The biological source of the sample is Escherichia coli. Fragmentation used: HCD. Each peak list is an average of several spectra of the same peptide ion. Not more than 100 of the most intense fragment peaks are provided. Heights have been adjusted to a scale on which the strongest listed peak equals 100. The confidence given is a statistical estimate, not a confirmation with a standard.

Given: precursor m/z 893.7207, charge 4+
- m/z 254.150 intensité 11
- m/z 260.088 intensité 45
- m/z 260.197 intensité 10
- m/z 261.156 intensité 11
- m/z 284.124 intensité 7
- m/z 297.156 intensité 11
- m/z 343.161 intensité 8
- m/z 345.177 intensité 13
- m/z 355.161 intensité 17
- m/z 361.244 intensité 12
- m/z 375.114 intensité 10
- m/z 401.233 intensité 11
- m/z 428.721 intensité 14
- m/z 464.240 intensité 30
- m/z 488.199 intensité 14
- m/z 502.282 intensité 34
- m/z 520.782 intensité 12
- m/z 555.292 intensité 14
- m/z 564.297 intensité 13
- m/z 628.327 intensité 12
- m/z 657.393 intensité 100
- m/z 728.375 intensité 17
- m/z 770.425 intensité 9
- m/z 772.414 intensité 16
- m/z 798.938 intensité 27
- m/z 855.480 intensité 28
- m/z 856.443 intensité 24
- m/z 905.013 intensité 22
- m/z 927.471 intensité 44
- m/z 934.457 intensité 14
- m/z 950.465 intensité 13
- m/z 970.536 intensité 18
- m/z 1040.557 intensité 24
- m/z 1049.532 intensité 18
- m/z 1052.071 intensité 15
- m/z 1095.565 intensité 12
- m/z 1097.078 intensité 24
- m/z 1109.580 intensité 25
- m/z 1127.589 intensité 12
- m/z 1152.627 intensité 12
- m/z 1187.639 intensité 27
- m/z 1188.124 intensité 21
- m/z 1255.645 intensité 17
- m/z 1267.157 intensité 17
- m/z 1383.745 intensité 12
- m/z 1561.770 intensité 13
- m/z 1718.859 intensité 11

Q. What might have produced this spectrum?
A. RIMTPEQALSAGVDYMVIGRPVTQSVDPAQTLK (confidence 0.99)

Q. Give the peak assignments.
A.
- 260.197: y2
- 361.244: y3
- 657.393: y6
- 772.414: y7
- 1383.745: y13
- 770.425: y14 2+
- 798.938: y15 2+
- 855.480: y16 2+
- 905.013: y17 2+
- 970.536: y18 2+
- 1052.071: y19 2+
- 1109.580: y20 2+
- 401.233: b3
- 502.282: b4
- 728.375: b6
- 428.721: b7 2+
- 927.471: b8
- 464.240: b8 2+
- 1040.557: b9
- 520.782: b9 2+
- 1127.589: b10
- 564.297: b10 2+
- 1255.645: b12
- 628.327: b12 2+
- 555.292: b10-H2O 2+
- 284.124: int. DPA
- 297.156: int. PAQ
- 343.161: int. AGVD
- 355.161: int. PEQ

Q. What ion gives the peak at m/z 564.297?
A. m/z 564.297 is identified as b10 2+, representing the first 10 residues (RIMTPEQALS), charge 2+.

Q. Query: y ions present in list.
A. y2, y3, y6, y7, y13, y14, y15, y16, y17, y18, y19 and y20.